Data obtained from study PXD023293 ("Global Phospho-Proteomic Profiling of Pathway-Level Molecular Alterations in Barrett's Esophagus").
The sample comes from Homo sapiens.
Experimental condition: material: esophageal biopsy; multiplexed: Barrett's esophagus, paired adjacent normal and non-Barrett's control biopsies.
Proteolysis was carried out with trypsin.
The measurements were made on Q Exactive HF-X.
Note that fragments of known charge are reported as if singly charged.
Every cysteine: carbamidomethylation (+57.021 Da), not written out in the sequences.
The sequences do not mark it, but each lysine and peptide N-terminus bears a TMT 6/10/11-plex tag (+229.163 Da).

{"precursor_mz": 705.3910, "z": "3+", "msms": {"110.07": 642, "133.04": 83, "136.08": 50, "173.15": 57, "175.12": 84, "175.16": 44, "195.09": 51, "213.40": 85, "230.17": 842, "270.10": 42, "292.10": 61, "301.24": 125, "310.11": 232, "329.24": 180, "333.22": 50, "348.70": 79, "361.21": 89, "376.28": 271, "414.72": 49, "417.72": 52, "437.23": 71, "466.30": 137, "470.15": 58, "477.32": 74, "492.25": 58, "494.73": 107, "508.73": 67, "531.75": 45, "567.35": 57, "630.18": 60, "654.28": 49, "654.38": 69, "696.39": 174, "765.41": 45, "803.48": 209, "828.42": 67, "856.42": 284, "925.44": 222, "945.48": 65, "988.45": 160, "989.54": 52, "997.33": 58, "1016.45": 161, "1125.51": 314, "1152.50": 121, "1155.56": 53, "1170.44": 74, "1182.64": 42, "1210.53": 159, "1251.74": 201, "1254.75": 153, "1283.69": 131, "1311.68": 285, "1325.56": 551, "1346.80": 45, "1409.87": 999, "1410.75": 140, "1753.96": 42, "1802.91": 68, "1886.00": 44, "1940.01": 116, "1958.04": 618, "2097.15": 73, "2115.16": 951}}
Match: MMFEKGEPTQTK
Estimated probability: 90%
Runners-up: none in contention
Modified residues: only the fixed ones
Formula: C85[13C]12H159N18[15N]3O26S2
Bonds covered: 8 of 11
Protein: LIM domain and actin-binding protein 1 (LIMA1, Q9UHB6)
Position in protein: 199-210
Species: Homo sapiens
Labelled peaks: {"tag ion": 230.17, "b7": 1311.68, "y1": 376.28, "y5": 803.48, "a7": 1283.69, "b1": 361.21, "y2": 477.32, "b2": 492.25, "y7": 989.54, "a1": 333.22, "y8": 1346.80, "b6": 1182.64, "y11": 1753.96}